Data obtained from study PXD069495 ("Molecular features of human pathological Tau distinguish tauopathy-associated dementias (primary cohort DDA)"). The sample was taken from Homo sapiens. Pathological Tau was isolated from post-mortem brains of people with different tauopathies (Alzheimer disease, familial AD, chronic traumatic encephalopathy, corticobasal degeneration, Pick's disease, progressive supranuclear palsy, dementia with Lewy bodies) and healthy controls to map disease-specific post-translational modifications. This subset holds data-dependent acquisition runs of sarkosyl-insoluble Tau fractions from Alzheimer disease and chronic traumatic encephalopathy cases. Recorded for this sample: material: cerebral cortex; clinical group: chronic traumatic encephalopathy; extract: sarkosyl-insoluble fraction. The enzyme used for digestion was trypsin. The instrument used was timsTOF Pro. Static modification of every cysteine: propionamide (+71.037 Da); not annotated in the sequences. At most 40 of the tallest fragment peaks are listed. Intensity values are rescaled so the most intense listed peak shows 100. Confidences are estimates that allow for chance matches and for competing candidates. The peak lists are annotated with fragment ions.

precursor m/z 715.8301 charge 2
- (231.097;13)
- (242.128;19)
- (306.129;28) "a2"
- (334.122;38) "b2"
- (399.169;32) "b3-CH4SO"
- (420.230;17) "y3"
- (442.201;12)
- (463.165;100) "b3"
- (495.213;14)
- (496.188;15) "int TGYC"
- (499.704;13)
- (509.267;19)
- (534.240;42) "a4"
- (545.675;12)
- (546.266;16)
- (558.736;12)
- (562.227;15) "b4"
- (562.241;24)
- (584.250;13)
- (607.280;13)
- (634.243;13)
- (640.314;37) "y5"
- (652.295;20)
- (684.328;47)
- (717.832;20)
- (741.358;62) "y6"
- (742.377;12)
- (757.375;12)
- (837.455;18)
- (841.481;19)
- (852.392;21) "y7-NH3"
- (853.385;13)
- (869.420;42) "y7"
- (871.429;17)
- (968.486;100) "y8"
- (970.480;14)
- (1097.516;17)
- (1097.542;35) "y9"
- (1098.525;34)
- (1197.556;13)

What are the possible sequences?
M[Oxidation]WEVQTGYCVK
Assignment confidence: 99%
Next best: -

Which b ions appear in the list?
b2, b3 and b4.

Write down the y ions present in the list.
y3, y5, y6, y7, y8 and y9.